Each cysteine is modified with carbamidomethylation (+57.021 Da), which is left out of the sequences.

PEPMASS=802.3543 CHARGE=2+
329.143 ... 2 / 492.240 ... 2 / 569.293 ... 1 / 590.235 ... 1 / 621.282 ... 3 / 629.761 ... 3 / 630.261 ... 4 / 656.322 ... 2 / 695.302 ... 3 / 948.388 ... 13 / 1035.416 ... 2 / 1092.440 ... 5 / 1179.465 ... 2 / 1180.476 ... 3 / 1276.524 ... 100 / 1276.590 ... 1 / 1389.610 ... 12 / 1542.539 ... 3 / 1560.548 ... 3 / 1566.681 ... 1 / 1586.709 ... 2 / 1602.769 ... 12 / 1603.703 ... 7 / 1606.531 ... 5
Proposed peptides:
1. VDIPSGSPDDETTDR, probability 0.99
Modified residues: none
Error: -4.3 ppm
Matched intensity: 82%
Backbone bonds with an ion: 8 of 14
Protein: Macrophage-capping protein (LOC113050662, A0A6P6KCQ1)
Precursor neutral mass: 1602.694 Da
Order taken from the database: V1-D2, P8-D10, T12-R15
Peak assignments:
329.143,internal PSGS
492.240,y4
569.293,b6
590.235,y11++
621.282,y5
629.761,y12-H2O++
656.322,b7
695.302,y13++
948.388,y8
1035.416,y9
1092.440,y10
1179.465,y11
1276.524,y12
1389.610,y13
1603.703,prec

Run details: Digestion enzyme: trypsin. Analysis was carried out on timsTOF Pro.